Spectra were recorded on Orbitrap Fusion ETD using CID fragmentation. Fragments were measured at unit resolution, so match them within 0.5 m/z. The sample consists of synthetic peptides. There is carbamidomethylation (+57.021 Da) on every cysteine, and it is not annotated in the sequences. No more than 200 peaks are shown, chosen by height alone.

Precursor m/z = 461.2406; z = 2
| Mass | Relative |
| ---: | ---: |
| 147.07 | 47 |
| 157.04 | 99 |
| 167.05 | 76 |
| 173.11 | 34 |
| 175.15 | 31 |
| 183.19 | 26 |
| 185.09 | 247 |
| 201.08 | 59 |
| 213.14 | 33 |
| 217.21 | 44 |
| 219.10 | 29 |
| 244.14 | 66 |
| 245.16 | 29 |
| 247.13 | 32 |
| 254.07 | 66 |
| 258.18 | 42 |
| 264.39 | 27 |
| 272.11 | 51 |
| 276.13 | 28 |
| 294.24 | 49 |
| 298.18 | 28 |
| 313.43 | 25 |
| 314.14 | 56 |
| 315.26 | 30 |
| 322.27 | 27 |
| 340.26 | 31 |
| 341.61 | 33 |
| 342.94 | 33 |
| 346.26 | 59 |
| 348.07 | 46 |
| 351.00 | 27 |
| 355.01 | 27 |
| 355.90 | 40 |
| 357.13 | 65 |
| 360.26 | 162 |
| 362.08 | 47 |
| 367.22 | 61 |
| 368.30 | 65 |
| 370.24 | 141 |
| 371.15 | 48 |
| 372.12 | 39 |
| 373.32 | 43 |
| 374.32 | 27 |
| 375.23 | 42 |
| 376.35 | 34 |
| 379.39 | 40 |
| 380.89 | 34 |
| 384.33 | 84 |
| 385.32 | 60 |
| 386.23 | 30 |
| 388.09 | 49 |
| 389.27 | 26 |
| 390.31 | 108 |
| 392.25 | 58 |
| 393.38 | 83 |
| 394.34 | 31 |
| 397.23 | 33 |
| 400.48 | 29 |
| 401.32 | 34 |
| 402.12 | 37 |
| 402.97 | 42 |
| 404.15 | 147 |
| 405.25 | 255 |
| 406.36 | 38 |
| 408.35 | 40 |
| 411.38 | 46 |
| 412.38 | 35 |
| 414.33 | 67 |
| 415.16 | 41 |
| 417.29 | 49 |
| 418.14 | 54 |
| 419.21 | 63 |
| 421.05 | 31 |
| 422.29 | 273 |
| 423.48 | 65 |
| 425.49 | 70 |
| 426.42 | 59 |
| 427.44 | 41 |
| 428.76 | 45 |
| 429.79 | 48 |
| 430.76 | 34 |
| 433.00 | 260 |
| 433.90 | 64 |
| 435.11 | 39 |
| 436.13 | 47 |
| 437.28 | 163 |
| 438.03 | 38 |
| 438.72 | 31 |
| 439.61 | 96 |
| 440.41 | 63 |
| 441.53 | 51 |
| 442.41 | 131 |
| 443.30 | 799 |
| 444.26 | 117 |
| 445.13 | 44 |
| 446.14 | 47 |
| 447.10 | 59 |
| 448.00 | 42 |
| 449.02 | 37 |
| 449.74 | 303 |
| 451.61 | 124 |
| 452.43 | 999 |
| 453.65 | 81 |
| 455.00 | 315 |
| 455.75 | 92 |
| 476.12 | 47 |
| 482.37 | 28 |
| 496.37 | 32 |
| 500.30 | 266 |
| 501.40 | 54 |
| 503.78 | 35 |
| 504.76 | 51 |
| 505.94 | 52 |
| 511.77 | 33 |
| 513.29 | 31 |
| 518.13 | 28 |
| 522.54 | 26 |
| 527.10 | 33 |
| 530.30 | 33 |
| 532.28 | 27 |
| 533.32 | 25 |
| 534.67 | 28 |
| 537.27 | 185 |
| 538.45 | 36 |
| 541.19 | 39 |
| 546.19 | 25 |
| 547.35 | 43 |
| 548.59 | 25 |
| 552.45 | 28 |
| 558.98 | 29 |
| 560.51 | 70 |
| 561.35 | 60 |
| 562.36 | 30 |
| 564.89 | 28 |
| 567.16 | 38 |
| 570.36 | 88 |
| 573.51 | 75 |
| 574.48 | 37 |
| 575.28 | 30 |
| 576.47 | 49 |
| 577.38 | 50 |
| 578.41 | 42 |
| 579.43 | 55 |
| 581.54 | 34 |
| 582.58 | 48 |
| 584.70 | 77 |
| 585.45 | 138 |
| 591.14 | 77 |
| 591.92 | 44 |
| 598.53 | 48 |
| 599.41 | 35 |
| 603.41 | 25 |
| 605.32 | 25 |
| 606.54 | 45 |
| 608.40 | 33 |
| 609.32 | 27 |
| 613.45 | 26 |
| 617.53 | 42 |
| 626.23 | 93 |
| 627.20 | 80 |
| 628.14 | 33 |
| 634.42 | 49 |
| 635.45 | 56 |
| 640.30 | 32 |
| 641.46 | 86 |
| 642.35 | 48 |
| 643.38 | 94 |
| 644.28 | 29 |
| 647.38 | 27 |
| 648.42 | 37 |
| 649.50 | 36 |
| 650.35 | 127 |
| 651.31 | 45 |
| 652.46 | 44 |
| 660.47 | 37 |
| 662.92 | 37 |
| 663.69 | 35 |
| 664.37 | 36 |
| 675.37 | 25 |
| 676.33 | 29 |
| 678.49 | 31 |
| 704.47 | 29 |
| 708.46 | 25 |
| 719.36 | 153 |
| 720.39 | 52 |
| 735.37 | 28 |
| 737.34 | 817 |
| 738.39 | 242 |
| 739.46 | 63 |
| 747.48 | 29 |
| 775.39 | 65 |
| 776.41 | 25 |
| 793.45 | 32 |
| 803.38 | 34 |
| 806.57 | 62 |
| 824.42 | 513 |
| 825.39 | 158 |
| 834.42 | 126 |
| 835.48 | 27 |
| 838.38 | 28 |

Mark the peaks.
147.07 y1+; 422.29 y3+; 537.27 y4+; 650.35 y5+; 737.34 y6+; 824.42 y7+; 185.09 b2+; 272.11 b3+; 500.30 b5+; 775.39 b7+; 405.25 y3-NH3+; 719.36 y6-H2O+; 167.05 b2-H2O+; 254.07 b3-H2O+; 157.04 a2+; 244.14 a3+; 452.43 prec-H2O++; 406.36 y3-NH3+ isotope; 423.48 y3+ isotope; 501.40 b5+ isotope; 538.45 y4+ isotope; 651.31 y5+ isotope; 738.39 y6+ isotope; 776.41 b7+ isotope; 825.39 y7+ isotope

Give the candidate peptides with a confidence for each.
1. PSSLDQFK - 99%

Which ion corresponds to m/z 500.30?
Ion: b5+. m/z: 500.30. Corresponds to the first 5 residues (PSSLD), charge 1+.

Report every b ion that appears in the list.
b2, b3, b5 and b7.

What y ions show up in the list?
y1, y3, y4, y5, y6 and y7.